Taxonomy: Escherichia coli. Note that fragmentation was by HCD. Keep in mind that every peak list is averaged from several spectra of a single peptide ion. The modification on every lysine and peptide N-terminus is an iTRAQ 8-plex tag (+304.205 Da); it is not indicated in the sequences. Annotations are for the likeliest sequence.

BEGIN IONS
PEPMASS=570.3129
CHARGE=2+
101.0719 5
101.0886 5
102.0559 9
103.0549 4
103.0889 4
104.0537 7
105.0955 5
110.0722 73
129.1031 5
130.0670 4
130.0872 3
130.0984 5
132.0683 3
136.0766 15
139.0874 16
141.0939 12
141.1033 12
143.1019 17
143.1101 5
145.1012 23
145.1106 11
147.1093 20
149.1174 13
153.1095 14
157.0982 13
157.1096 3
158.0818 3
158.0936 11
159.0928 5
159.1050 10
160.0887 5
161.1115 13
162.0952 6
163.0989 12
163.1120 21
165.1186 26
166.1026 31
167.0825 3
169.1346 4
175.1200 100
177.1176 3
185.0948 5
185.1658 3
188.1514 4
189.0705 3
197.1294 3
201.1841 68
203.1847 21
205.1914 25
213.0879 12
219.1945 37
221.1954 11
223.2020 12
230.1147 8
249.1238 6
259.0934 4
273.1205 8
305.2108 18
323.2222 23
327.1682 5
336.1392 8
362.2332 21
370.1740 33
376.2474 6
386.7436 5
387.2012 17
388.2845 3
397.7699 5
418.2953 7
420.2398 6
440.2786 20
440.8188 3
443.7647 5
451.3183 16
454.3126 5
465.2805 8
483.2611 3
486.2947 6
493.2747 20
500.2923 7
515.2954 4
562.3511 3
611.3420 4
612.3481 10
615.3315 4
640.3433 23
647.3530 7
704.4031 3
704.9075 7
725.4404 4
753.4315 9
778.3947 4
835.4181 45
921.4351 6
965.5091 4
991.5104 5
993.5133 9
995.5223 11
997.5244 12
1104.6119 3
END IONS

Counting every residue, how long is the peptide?
7 amino acid residues.

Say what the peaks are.
M immonium = 104.0537; y1-H2O = 157.1096; y1-NH3 = 158.0936; y1 = 175.1200; y2-NH3 = 273.1205; tag ion = 305.2108; b1 = 362.2332; y3-NH3 = 370.1740; y3 = 387.2012; a2 = 465.2805; y4-NH3 = 483.2611; b2 = 493.2747; y4 = 500.2923; a3 = 612.3481; b3 = 640.3433; y5 = 647.3530; a4 = 725.4404; b4 = 753.4315; y6 = 778.3947; b6 = 965.5091

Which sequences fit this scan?
GMFLPDR
Assignment confidence: secure, 99%

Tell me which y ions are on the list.
y1, y3, y4, y5 and y6.

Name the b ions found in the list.
b1, b2, b3, b4 and b6.

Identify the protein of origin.
Methionine--tRNA ligase (metG, P00959), residues 134 to 140.

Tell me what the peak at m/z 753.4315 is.
The peak at m/z 753.4315 is the ion b4, which here means the first 4 residues (GMFL), charge 1+.